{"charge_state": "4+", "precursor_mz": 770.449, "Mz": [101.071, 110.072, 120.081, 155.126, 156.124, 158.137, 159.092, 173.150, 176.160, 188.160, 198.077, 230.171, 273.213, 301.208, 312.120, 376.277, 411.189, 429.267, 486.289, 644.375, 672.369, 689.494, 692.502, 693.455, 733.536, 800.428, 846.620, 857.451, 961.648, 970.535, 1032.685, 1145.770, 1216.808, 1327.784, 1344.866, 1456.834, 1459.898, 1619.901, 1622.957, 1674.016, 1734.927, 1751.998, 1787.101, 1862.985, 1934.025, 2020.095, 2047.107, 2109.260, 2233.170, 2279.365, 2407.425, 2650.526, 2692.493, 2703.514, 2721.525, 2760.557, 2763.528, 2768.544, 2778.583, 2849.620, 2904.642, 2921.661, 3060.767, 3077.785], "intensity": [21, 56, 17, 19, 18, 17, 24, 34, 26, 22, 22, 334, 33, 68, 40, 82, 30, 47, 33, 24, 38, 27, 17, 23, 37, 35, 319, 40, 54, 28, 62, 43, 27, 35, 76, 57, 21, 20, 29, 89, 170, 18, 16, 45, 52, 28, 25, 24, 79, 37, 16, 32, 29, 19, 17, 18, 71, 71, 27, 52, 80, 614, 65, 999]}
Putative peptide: [TMT6plex]-AQGWQGLK[TMT6plex]EYDQALADLK[TMT6plex]K[TMT6plex]
Confidence: 0.99
Also possible: none
Mods: a TMT 6/10/11-plex tag on the N-terminus, a TMT 6/10/11-plex tag on K8, a TMT 6/10/11-plex tag on K18 and a TMT 6/10/11-plex tag on K19; Explained intensity: 46%; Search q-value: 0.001; Protein: Peptidyl-prolyl cis-trans isomerase D (PPID, Q08752); Species: Homo sapiens; Observed mass: 3077.767 Da
Matched peaks: [(101.071, "imm(Q)"), (159.092, "imm(W)"), (230.171, "cleaved tag"), (273.213, "a1"), (301.208, "b1"), (376.277, "y1"), (429.267, "b2"), (486.289, "b3"), (644.375, "a4"), (672.369, "b4"), (733.536, "y2"), (800.428, "b5"), (846.620, "y3"), (857.451, "b6"), (961.648, "y4"), (970.535, "b7"), (1032.685, "y5"), (1145.770, "y6"), (1216.808, "y7"), (1327.784, "b8"), (1344.866, "y8"), (1456.834, "b9"), (1459.898, "y9"), (1619.901, "b10"), (1622.957, "y10"), (1734.927, "b11"), (1751.998, "y11"), (1862.985, "b12"), (1934.025, "b13"), (2047.107, "b14"), (2109.260, "y12"), (2233.170, "b16"), (2279.365, "y14"), (2407.425, "y15"), (2650.526, "y17"), (2703.514, "b18"), (2760.557, "y18-18"), (2778.583, "y18")]

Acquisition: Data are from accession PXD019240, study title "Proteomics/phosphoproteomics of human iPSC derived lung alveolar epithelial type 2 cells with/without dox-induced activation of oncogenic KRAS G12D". The specimen is from Homo sapiens. Recorded for this sample: strain: iPSC line with NKX2-1 GFP and SFTPC tdTomato reporters; material: iPSC-derived alveolar epithelial type 2 cells; genotype: doxycycline-inducible KRAS G12D in AAVS1; extract: whole proteome; tmt mix: doxycycline vs vehicle. Proteins were subjected to digestion with trypsin. Recorded on Q Exactive HF-X. The peak lists were processed by MaxQuant, which moves fragments of known charge to their 1+ m/z.